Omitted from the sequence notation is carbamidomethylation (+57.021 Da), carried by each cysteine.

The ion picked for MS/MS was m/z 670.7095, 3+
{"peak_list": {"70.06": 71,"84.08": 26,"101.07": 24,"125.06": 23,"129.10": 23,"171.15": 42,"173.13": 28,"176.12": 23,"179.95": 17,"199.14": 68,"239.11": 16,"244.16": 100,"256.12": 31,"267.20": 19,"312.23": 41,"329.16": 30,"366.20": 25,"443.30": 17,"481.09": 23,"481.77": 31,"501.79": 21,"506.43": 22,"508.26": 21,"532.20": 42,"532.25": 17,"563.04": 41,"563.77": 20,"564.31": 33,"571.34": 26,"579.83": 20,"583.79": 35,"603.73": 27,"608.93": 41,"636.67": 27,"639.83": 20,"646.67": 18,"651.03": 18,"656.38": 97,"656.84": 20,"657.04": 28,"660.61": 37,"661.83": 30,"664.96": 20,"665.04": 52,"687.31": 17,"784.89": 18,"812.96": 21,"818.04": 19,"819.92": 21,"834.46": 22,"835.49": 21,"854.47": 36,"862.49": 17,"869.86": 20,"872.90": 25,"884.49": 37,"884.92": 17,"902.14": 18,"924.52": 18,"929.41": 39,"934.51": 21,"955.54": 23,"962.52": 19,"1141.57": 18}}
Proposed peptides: no reliable match
Observed mass: 2009.107 Da

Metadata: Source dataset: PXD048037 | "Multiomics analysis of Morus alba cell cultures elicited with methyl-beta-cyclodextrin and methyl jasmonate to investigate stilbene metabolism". The sample derives from Morus alba. The sample: material: suspension culture cells; extract: total protein, phenol extraction, tryptic digest. Protease: trypsin. MS instrument: 6550 iFunnel Q-TOF LC/MS | fragmentation: CID.